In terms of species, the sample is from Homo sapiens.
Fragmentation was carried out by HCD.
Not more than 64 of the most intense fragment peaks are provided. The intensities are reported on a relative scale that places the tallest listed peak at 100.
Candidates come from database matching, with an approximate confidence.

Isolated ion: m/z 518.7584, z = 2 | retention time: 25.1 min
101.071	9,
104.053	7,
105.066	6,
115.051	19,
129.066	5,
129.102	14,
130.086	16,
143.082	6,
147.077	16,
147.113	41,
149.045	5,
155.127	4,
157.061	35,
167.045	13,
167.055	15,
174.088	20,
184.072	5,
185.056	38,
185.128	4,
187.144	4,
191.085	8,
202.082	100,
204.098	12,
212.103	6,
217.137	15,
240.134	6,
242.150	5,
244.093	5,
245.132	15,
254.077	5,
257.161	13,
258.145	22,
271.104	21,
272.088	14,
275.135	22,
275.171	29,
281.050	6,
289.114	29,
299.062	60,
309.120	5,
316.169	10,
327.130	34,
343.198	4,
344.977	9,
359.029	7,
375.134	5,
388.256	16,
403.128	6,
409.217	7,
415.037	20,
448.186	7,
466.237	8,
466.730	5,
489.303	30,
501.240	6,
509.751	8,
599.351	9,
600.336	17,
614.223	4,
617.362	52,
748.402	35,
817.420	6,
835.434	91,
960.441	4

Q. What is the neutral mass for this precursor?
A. The neutral mass is 1035.502 Da, from (m/z − 1.00728) × 2.

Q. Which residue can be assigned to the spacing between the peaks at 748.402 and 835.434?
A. A residue mass of 87.032, that of serine (S), matches the observed gap of 87.032.

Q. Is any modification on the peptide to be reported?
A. No modifications to list.

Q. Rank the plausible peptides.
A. SNSMQTIQK
Certainty: 0.99
Not ruled out: none

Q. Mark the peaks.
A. imm. Q = 101.071 | imm. M = 104.053 | y1-H2O+ = 129.102 | y1-NH3+ = 130.086 | y1+ = 147.113 | a2+ = 174.088 | b2-H2O+ = 184.072 | b2-NH3+ = 185.056 | b2+ = 202.082 | IQ internal = 242.150 | y2-H2O+ = 257.161 | y2-NH3+ = 258.145 | b3-H2O+ = 271.104 | b3-NH3+ = 272.088 | y2+ = 275.171 | b3+ = 289.114 | QTI internal = 343.198 | y3+ = 388.256 | b4-NH3+ = 403.128 | y7-H2O++ = 409.217 | SMQT internal = 448.186 | y8-H2O++ = 466.237 | y8-NH3++ = 466.730 | y4+ = 489.303 | parent-H2O++ = 509.751 | y5-H2O+ = 599.351 | y5-NH3+ = 600.336 | y5+ = 617.362 | y6+ = 748.402 | y7-H2O+ = 817.420 | y7+ = 835.434

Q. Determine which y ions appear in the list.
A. y1, y2, y3, y4, y5, y6 and y7.

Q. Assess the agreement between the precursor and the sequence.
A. We calculate m/z 518.7582, so the error is +0.3 ppm.

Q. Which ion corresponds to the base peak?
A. The signal at m/z 202.082 is annotated b2+: the first 2 residues (SN), charge 1+.

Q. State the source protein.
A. Keratin, type I cytoskeletal 18 (KRT18, P05783), residues 399 to 407.